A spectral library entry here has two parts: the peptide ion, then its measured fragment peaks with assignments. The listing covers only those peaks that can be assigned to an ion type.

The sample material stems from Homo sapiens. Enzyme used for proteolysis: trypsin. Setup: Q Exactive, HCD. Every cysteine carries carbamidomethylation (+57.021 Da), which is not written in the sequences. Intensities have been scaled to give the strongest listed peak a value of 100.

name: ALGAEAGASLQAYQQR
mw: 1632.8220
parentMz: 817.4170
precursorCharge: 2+
ms2:
  1321.635: 22  # y12
  1192.603: 58  # y11
  1121.564: 82  # y10
  1064.545: 30  # y9
  993.507: 56  # y8
  906.476: 25  # y7
  793.392: 48  # y6
  716.345: 30  # y14-H2O++
  665.332: 36  # y5
  594.299: 29  # y4
  431.234: 24  # y3
  313.187: 18  # b4
  242.149: 55  # b3
  185.127: 37  # b2
  175.118: 100  # y1
  158.092: 30  # y1-NH3
  157.133: 35  # a2
  136.075: 31  # Imm-Y
  112.086: 18  # Imm-R-NH3
Assignment confidence: confident

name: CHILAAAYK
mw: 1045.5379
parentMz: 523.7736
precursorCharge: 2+
ms2:
  749.454: 20  # y7
  666.335: 9  # b6
  636.369: 16  # y6
  515.263: 14  # p-NH3++
  514.769: 9  # p-H2O++
  411.179: 30  # b3
  381.211: 14  # y3
  310.175: 31  # y2
  298.095: 56  # b2
  270.101: 9  # a2
  214.118: 23  # int. AAA
  147.112: 65  # y1
  136.075: 82  # Imm-Y
  130.086: 53  # y1-NH3
  129.102: 100  # y1-H2O
  110.071: 77  # Imm-H
Assignment confidence: confident

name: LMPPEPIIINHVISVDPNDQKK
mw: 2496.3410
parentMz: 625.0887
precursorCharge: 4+
ms2:
  1143.604: 6  # y10
  1030.516: 5  # y9
  965.538: 3  # y17++
  844.415: 3  # y7
  751.744: 47  # y20+++
  729.388: 16  # y6
  719.391: 6  # y19+++
  647.370: 9  # int. PPEPII
  632.333: 4  # y5
  621.837: 3  # y11++
  615.310: 3  # y5-NH3
  564.309: 100  # y20++++ M+1
  564.060: 96  # y20++++
  534.294: 2  # int. PPEPI
  518.290: 4  # y4
  365.196: 27  # y6++
  356.685: 3  # y6-NH3++
  327.128: 3  # int. DPN
  324.154: 3  # int. PPE
  245.130: 12  # b2
  217.136: 26  # a2
  147.112: 7  # y1
  130.086: 3  # y1-NH3
  129.102: 10  # y1-H2O
  110.071: 23  # Imm-H
Assignment confidence: confident